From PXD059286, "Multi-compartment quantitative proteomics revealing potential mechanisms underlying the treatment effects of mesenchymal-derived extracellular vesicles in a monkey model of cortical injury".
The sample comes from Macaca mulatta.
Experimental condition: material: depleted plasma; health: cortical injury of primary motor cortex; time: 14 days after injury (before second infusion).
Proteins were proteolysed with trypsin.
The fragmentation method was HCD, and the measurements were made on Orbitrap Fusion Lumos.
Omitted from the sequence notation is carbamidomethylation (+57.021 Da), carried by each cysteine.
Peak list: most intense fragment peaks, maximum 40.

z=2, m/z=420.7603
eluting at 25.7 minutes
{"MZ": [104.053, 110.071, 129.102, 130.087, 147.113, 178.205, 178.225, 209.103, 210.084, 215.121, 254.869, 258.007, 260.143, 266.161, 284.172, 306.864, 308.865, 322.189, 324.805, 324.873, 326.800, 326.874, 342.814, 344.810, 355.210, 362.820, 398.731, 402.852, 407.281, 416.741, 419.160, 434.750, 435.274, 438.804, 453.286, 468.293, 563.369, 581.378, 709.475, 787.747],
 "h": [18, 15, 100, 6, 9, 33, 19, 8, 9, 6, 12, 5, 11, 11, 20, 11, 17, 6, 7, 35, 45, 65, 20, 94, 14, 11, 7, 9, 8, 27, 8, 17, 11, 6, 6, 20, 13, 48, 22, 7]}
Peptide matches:
* MKLLAHK, 0.99
Mods: none
Formula: C38H69N11O8S
Theoretical neutral mass: 839.5051 Da
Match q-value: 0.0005
Observed mass: 839.506 Da
Residues whose order the peaks leave open: none
Peak identities: y1 +K 147.113, y2 +H 284.172, y3 +A 355.210, y4 +L 468.293, y5 +L 581.378, y6 +K 709.475, b2 +MK 260.143, y1-H2O 129.102, y1-NH3 130.087, y2-H2O 266.161, int. LAH 322.189, int. LLAH 435.274, immonium M 104.053, immonium H 110.071